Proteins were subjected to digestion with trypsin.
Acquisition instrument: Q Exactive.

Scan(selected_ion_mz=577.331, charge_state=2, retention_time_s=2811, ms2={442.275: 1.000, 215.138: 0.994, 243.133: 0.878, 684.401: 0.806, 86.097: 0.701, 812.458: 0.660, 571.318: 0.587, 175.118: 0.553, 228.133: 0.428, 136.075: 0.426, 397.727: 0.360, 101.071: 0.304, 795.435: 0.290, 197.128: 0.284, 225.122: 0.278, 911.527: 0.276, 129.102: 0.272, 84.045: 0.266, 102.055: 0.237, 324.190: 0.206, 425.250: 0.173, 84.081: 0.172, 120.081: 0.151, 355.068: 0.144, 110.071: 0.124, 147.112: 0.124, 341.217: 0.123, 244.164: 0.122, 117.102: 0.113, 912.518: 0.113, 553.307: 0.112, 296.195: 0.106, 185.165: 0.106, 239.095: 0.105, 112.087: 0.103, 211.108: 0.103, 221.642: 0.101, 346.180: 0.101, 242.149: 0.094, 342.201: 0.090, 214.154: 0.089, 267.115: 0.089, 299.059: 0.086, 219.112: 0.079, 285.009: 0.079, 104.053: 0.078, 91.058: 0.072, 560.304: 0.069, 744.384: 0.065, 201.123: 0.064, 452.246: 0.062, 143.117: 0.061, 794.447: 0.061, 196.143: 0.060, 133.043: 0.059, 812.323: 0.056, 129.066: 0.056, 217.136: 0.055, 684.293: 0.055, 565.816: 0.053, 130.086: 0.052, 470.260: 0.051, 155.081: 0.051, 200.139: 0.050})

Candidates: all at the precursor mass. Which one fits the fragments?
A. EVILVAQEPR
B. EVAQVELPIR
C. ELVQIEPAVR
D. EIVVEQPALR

Option C. Matched b and y ions per candidate: 3 for A, 1 for B, 9 for C and 6 for D.

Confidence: 99%
Ion assignments:
442.275  y4
215.138  a2
243.133  b2
684.401  y6
86.097  imm L/I
812.458  y7
571.318  y5
175.118  y1
228.133  int. VQ
397.727  y7-H2O++
101.071  imm Q
795.435  y7-NH3
225.122  b2-H2O
911.527  y8
84.045  imm E-H2O
102.055  a1
324.190  b3-H2O
425.250  y4-NH3
341.217  int. LVQ
553.307  y5-H2O
112.087  imm R-NH3
242.149  int. QI
342.201  b3
214.154  int. QI-CO
452.246  b4-H2O
794.447  y7-H2O
470.260  b4
200.139  int. VQ-CO